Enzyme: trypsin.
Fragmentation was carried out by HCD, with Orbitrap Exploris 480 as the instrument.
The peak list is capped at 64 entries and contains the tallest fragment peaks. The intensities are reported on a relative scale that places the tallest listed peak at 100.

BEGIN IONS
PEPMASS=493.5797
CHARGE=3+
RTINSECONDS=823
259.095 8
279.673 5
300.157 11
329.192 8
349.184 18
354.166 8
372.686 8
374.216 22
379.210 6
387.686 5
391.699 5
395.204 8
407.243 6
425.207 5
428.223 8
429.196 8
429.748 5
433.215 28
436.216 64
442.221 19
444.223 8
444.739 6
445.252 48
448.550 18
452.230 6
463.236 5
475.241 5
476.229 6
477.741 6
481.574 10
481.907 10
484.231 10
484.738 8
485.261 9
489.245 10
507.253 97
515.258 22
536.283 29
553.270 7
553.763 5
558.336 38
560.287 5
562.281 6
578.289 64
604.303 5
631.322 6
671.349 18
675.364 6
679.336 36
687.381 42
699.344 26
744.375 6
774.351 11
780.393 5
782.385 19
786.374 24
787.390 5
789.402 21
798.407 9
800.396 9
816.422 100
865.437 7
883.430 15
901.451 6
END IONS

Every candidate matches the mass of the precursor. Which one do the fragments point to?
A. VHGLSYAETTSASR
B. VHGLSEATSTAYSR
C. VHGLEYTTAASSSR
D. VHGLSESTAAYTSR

It is C, VHGLEYTTAASSSR. Looking at matched b and y ions, we get 1 for A, 2 for B, 11 for C and 1 for D.

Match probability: 0.99
Matched peaks: 507.25 is y5; 436.22 is y4; 578.29 is y6; 679.34 is y7; 536.28 is b5; 699.34 is b6; 442.22 is b8-H2O 2+; 782.39 is b7-H2O; 349.18 is y3; 671.35 is a6; 883.43 is b8-H2O; 489.25 is y5-H2O; 800.40 is b7; 901.45 is b8; 407.24 is b4; 477.74 is b9-H2O 2+; 391.70 is b7-H2O 2+; 780.39 is y8
Likely also present: IEGELGAAAR/2 at m/z 493.77, with 300.16 is b3; 429.20 is b4; 445.25 is y5; 558.34 is y6; 687.38 is y7